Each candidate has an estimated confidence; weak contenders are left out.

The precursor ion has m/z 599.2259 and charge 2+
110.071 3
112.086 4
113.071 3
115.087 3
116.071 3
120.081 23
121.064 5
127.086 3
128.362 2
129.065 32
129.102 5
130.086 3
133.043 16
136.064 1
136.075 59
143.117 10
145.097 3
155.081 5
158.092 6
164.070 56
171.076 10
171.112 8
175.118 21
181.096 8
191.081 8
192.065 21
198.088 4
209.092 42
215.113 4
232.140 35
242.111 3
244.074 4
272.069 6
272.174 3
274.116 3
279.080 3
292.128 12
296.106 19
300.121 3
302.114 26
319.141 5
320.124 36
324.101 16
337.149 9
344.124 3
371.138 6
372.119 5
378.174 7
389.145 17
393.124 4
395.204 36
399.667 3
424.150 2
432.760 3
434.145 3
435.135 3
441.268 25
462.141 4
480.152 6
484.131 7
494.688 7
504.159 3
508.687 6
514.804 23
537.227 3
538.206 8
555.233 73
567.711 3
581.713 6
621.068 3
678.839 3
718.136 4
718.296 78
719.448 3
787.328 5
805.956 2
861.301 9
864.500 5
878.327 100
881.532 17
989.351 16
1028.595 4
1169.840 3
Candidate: [Formyl]-YQC[Carbamidomethyl]YC[Carbamidomethyl]YGR (good)
Modifications: formylation on the N-terminus, carbamidomethylation on C3 and carbamidomethylation on C5; Molecular formula: C51H68N14O16S2; Monoisotopic mass: 1196.4379 Da; Precursor mass error: -0.6 ppm; Explained intensity: 63%; Cleavages seen: 7 of 7; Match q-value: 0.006; Species: Homo sapiens; Order not shown by the fragments: none
Assigned peaks: y1 175.12; y2 232.14; y3 395.20; y4 555.23; y5 718.30; y6 878.33; b1 192.07; b2 320.12; b3 480.15; y1-17 158.09; y2-17 215.11; y3-17 378.17; y4-18 537.23; y4-17 538.21; y6-17 861.30; y7-17 989.35; b2-18 302.11; b3-18 462.14; a1 164.07; a2 292.13; internal-C[Carbamidomethyl]Y-28 296.11; internal-C[Carbamidomethyl]Y 324.10; internal-C[Carbamidomethyl]YC[Carbamidomethyl] 484.13; imm R-17 112.09; imm C(cam) 133.04; imm Y 136.08

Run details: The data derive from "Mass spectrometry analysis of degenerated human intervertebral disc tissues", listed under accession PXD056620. The sample analysed here came from Homo sapiens. Recorded for this sample: material: intervertebral disc; clinical group: degenerative disc disease. Protease used: trypsin. Run on Q Exactive HF, fragmented with HCD.